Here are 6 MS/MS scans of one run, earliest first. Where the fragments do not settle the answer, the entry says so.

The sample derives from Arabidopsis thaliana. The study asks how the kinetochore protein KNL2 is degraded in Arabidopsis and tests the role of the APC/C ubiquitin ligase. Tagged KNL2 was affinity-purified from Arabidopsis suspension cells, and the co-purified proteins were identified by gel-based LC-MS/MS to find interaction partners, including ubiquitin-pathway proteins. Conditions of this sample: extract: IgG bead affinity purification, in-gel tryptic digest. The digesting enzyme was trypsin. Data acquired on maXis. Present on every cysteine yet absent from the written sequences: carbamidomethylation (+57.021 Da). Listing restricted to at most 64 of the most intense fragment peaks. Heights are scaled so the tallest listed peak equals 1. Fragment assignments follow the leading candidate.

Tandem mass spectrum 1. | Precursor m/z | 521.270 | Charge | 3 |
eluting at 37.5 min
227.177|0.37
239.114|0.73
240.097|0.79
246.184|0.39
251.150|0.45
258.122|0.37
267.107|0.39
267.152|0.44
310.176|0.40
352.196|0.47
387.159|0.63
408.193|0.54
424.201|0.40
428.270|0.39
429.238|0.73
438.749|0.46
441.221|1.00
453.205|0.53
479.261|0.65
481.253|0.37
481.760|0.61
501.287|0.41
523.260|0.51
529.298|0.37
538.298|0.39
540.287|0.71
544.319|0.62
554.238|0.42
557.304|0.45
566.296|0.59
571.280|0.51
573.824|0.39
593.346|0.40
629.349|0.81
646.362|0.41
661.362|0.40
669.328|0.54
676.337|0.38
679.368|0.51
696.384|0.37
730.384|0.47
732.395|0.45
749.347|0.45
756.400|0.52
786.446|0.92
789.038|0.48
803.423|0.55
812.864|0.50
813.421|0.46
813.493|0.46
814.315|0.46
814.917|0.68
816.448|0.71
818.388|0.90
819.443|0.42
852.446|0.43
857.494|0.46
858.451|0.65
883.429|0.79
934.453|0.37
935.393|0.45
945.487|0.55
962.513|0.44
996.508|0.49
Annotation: 441.221 (y(3)), 883.429 (y(7)), 540.287 (y(4)), 566.296 (b(5)), 669.328 (y(5)), 453.205 (b(4)), 679.368 (b(6)), 523.260 (y(4)-NH3), 996.508 (y(8)), 424.201 (y(3)-NH3), 661.362 (b(6)-H2O), 538.298 (a(5))
Ranking: {"DVTHIIVDEVHER": 0.99}
Monoisotopic mass: 1560.7896 Da; Observed mass: 1560.788 Da

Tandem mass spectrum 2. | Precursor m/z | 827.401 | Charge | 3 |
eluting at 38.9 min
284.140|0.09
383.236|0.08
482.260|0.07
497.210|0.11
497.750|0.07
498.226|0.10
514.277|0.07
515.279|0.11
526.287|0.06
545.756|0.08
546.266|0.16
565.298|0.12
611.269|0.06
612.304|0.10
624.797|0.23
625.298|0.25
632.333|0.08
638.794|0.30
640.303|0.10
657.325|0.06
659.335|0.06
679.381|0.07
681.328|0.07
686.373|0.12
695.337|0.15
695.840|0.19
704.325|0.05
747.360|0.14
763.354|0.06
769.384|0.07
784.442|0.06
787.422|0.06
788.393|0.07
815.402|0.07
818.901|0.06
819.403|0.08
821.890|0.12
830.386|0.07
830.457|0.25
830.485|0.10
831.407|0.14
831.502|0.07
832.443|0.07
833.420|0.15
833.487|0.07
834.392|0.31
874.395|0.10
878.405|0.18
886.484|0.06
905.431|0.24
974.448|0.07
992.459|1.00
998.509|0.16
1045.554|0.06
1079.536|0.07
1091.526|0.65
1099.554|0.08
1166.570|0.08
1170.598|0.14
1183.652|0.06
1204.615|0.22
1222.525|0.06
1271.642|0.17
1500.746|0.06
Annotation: 992.459 (y(9)), 1091.526 (y(10)), 834.392 (y(7)), 638.794 (b(10)++), 905.431 (y(8)), 1204.615 (y(11)), 695.840 (y(12)++), 546.266 (y(10)++), 695.337 (b(11)++), 747.360 (y(6)), 284.140 (PW internal), 632.333 (y(5)), 545.756 (b(9)++), 974.448 (y(9)-H2O), 788.393 (b(13)++), 815.402 (b(14)-NH3++)
Ranking: {"TVQFHHENPWIVSASDDQTIR": 0.90}
Monoisotopic mass: 2479.1880 Da; Observed mass: 2479.181 Da
Probably co-isolated: GPSAATATGFYTFHVK/2 at m/z 827.91, with 383.236 (y(3)), 998.509 (y(8)), 1099.554 (y(9)), 1271.642 (y(11)), 1500.746 (y(14))

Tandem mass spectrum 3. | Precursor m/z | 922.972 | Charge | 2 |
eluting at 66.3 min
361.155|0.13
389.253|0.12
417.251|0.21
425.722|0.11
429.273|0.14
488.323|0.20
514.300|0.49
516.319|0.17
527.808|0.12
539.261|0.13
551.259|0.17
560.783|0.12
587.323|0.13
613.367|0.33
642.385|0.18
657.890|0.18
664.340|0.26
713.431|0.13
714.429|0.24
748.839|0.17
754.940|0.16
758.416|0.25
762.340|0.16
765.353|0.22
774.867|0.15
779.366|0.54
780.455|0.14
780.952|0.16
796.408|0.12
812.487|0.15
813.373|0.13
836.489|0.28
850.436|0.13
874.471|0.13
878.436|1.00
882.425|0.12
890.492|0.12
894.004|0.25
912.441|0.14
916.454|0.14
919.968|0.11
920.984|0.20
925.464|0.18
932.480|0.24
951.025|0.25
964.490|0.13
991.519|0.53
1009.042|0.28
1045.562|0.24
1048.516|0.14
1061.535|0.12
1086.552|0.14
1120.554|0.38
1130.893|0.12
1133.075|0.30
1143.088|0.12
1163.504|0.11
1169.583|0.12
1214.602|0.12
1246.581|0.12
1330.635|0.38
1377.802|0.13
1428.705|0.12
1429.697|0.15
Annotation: 417.251 (b(4)), 488.323 (a(5)), 516.319 (b(5)), 1429.697 (y(14) M+1), 1428.705 (y(14)), 389.253 (a(4))
Ranking: {"GIVFVGGFSYADVLDSAK": 0.60, "none of these": 0.40}
Observed mass: 1843.929 Da

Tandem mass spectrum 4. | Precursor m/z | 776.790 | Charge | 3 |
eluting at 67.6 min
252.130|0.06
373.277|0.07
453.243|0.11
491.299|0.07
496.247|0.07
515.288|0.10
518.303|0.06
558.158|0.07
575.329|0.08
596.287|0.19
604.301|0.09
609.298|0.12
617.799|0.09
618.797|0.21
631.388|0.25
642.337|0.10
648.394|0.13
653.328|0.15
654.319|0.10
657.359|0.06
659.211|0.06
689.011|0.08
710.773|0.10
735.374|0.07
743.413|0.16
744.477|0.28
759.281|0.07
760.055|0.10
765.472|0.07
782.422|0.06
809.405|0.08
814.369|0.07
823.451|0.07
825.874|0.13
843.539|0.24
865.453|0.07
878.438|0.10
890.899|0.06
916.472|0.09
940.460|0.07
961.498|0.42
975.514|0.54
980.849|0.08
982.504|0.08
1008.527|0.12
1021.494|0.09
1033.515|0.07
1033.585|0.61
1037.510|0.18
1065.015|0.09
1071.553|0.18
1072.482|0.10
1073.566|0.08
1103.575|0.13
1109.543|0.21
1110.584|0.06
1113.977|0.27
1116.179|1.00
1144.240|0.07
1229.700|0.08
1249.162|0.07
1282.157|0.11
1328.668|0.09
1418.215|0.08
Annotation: 1033.585 (b(9)), 744.477 (y(6)), 631.388 (y(5)), 843.539 (y(7)), 743.413 (b(13)++), 648.394 (y(11)++)
Ranking: {"M[+15.9949]IVVHPQLVPLNQVLPVFLR": 0.60, "none of these": 0.40}
Observed mass: 2327.348 Da

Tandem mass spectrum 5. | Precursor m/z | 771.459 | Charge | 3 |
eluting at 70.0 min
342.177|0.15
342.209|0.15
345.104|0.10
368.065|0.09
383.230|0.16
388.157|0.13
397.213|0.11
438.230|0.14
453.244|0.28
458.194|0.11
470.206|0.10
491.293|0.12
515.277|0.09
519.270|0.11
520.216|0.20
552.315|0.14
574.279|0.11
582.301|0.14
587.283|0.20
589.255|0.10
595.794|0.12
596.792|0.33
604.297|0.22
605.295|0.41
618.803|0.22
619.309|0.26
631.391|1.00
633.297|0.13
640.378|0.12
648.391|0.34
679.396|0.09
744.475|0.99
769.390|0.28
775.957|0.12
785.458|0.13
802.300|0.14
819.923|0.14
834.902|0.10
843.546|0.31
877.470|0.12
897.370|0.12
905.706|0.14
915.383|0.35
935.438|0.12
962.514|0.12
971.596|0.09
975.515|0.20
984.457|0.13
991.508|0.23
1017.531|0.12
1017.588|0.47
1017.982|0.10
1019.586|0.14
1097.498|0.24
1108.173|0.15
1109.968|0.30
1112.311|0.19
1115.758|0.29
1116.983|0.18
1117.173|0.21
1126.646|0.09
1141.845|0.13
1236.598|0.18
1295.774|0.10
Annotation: 631.391 (y(5)), 744.475 (y(6)), 1017.588 (b(9)), 648.391 (y(11)++), 843.546 (y(7)), 453.244 (PLNQ internal), 342.177 (NQV internal), 552.315 (PLNQV internal), 775.957 (b(14)-H2O++), 1295.774 (y(11)), 971.596 (y(8))
Ranking: {"MIVVHPQLVPLNQVLPVFLR": 0.90}
Monoisotopic mass: 2311.3602 Da; Observed mass: 2311.355 Da

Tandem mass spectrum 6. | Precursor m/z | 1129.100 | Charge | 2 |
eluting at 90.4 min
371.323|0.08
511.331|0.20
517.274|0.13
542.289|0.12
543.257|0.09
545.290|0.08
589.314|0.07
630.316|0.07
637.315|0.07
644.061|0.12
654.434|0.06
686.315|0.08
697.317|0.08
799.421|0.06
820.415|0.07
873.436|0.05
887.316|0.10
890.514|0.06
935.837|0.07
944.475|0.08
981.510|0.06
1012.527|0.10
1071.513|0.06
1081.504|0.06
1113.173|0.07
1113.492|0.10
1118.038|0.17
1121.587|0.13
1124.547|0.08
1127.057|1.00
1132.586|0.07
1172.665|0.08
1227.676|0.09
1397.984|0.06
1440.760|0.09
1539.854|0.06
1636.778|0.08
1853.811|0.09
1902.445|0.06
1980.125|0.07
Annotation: 517.274 (y(5)), 1012.527 (b(11)-H2O), 1440.760 (y(15)), 1227.676 (y(12)), 944.475 (y(9)), 1539.854 (y(16)), 799.421 (b(8)-H2O), 873.436 (y(8))
Ranking: {"STLTDSLVAAAGIIAQEVAGDVR": 0.90}
Monoisotopic mass: 2256.1961 Da; Observed mass: 2256.185 Da